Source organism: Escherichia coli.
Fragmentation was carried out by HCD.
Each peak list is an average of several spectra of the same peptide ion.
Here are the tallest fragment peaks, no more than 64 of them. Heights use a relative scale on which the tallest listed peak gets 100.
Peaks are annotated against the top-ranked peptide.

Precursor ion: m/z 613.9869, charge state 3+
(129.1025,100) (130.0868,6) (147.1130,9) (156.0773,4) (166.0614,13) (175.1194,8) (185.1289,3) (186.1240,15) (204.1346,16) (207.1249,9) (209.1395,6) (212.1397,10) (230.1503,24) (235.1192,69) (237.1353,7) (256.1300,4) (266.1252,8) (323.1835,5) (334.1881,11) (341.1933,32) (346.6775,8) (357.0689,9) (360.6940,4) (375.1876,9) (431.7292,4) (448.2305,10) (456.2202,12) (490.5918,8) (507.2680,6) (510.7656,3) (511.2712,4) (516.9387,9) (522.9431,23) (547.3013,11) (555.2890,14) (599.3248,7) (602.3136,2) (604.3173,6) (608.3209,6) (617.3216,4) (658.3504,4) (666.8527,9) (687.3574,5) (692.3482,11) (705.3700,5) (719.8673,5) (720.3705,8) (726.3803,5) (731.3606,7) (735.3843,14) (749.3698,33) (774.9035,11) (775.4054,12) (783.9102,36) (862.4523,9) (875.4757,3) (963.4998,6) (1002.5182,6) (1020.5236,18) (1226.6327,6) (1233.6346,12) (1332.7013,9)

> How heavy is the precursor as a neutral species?
In daltons, 1838.939, from (m/z − 1.00728) × 3.

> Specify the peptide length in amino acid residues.
Residues: 17.

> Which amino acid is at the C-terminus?
It is lysine (K).

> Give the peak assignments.
y1 +K	147.11
y2 +G	204.13
y3 +H	341.19
y4 +D	456.22
y5 +V	555.29
y6 +H	692.35
y6 2+	346.68
y7 +G	749.37
y7 2+	375.19
y8 +I	862.45
y8 2+	431.73
y9 +T	963.50
y10 +G	1020.52
y10 2+	510.77
y12 +NV	1233.63
y12 2+	617.32
y13 +V	1332.70
y13 2+	666.85
y14 2+ +H	735.38
y14 3+	490.59
y15 2+ +P	783.91
y15 3+	522.94
y1-H2O	129.10
y1-NH3	130.09
y2-H2O	186.12
y3-H2O	323.18
y7-H2O	731.36
y10-H2O	1002.52
y14-H2O 2+	726.38
y15-H2O 2+	774.90
b2-H2O	256.13
PH-CO internal	207.12
HV-CO internal	209.14
PH internal	235.12
HV internal	237.14
PHV internal	334.19
PHVN internal	448.23
PHVNV internal	547.30
PHVNVG internal	604.32
y15-H2O 2+ iso1	775.41

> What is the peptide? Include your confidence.
TK[+43.9898]PHVNVGTIGHVDHGK (confidence 0.99)